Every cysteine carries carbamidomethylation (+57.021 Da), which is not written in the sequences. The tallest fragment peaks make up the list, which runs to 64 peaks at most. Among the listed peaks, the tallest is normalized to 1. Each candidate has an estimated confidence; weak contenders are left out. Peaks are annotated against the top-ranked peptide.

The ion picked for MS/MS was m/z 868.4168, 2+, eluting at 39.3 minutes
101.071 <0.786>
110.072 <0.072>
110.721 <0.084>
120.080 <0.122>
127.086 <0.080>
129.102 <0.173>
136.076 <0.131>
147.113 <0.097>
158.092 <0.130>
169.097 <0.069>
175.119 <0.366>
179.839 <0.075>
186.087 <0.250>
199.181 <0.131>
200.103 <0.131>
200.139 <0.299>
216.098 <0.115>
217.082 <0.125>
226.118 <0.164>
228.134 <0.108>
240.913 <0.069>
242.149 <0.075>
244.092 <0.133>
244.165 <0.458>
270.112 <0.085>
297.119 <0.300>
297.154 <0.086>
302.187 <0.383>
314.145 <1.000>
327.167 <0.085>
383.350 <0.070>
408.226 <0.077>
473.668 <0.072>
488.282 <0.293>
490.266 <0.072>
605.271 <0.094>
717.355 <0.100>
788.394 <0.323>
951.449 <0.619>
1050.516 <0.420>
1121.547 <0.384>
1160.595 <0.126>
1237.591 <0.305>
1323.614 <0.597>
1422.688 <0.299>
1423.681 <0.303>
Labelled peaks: 175.119 -> y1+ +R, 488.282 -> y4+ +EAL, 717.355 -> y6+ +ND, 788.394 -> y7+ +A, 951.449 -> y8+ +Y, 1050.516 -> y9+ +V, 1121.547 -> y10+ +A, 1323.614 -> y12+ +SD, 1422.688 -> y13+ +V, 186.087 -> b2+ +NA, 314.145 -> b3+ +Q, 297.119 -> b3-NH3+, 158.092 -> a2+, 200.103 -> internal AQ, 200.139 -> internal QV-CO, 228.134 -> internal QV, 101.071 -> immonium Q, 136.076 -> immonium Y, 1423.681 -> y13+ iso1
Match: NAQVSDAVYANDEALR
Estimated probability: 0.99
Mods: none | Formula: C72H114N22O28 | Cleavages seen: 10 of 15

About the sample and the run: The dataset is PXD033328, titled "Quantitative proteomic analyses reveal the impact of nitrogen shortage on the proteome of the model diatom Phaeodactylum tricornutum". The sample was prepared from Phaeodactylum tricornutum. Sample conditions: strain: Pt1 CCMP2561; material: cells; time: 7 days. Cleavage enzyme: trypsin. Instrument used: Q Exactive HF. Fragmentation used: HCD.